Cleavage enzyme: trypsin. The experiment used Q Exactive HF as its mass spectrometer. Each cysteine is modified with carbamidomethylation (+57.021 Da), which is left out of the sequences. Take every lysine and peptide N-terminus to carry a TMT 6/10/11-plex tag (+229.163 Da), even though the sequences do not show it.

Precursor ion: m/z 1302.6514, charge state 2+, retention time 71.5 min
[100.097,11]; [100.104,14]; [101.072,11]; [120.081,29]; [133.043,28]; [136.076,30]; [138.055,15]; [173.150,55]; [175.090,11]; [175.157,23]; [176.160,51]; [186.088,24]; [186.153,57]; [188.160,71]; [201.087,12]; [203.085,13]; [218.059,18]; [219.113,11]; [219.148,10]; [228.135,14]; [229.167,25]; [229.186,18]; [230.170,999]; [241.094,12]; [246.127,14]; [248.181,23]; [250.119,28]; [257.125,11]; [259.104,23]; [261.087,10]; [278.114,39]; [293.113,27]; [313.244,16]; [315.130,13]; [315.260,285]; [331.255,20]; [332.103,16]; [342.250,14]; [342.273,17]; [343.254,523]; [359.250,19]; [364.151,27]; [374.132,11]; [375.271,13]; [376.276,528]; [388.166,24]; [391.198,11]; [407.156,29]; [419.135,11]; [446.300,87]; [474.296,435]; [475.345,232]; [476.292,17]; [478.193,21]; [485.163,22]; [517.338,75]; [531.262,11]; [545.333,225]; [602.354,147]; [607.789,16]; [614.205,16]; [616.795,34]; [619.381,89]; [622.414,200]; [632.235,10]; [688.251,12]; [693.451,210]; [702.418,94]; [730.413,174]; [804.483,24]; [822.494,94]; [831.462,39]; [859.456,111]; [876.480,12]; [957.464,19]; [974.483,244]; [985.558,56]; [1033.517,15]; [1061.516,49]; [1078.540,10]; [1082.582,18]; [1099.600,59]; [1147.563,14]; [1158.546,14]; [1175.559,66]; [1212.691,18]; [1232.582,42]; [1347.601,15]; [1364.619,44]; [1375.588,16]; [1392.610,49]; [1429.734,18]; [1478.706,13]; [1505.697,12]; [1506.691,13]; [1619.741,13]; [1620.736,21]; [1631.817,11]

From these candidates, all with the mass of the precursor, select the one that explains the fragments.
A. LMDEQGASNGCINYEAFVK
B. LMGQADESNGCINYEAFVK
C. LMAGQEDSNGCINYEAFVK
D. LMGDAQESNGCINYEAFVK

C, LMAGQEDSNGCINYEAFVK.

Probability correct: 99%
Fragment assignments:
101.072	imm Q
120.081	imm F
133.043	imm C(cam)
136.076	imm Y
175.090	internal MA-CO
186.088	internal GQ
201.087	internal EA
203.085	internal MA
218.059	internal GC
219.113	internal AF
228.135	internal IN
230.170	tag ion
241.094	internal SNG-H2O
250.119	internal NY-CO
257.125	internal AGQ
259.104	internal SNG
278.114	internal NY
293.113	internal YE
315.130	internal GQE
315.260	a1
332.103	internal NGC
343.254	b1
359.250	y1-NH3
364.151	internal YEA
374.132	internal DSNG
376.276	y1
388.166	internal CIN
391.198	internal INY
407.156	internal NYE
419.135	internal SNGC
446.300	a2
474.296	b2
475.345	y2
478.193	internal NYEA
517.338	a3
545.333	b3
602.354	b4
622.414	y3
693.451	y4
702.418	a5
730.413	b5
804.483	y5-H2O
822.494	y5
831.462	a6
859.456	b6
957.464	b7-NH3
974.483	b7
985.558	y6
1033.517	a8
1061.516	b8
1082.582	y7-NH3
1099.600	y7
1147.563	a9
1175.559	b9
1212.691	y8
1232.582	b10
1364.619	a11
1375.588	b11-NH3
1392.610	b11
1429.734	y10
1505.697	b12
1506.691	b12 M+1
1619.741	b13
1620.736	b13 M+1